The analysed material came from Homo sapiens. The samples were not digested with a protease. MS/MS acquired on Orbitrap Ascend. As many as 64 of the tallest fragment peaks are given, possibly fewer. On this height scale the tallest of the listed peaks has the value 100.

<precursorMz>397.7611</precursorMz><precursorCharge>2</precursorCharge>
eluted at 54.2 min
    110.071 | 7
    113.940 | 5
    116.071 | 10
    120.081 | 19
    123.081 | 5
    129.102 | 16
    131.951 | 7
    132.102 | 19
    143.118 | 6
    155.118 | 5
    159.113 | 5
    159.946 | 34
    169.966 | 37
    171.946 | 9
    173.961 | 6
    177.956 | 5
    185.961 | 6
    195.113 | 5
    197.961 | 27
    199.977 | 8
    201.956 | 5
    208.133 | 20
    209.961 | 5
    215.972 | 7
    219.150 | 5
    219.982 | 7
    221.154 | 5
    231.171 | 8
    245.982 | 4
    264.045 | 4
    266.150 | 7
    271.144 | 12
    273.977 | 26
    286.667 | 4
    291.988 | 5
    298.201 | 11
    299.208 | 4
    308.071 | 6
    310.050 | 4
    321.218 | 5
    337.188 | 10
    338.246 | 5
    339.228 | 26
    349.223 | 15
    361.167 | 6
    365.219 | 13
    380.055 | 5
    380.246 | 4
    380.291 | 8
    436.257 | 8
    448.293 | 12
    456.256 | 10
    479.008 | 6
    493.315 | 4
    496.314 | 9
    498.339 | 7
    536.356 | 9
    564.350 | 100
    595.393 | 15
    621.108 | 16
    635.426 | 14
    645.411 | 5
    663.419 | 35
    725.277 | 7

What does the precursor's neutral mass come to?
793.508 Da [(m/z − 1.00728) × 2].

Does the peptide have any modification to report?
No modifications to list.

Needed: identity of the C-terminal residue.
Residue: leucine or isoleucine (L/I).

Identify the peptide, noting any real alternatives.
KVAPPAVL [high]

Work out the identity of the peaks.
y1 +L 132.102, y2 +V 231.171, y5 +PPA 496.314, b3 +KVA 299.208, b5 +PP 493.315, b6 +A 564.350, b7 +V 663.419, b7-H2O 645.411, a6 536.356, a7 635.426, int(APP) 266.150, int(APPA) 337.188, int(VAPP) 365.219

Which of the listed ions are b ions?
b3, b5, b6 and b7.

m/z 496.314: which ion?
It is y5 at m/z 496.314: the last 5 residues (PPAVL), charge 1+.

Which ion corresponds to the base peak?
The signal at m/z 564.350 corresponds to b6, namely the first 6 residues (KVAPPA), charge 1+.

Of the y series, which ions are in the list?
y1, y2 and y5.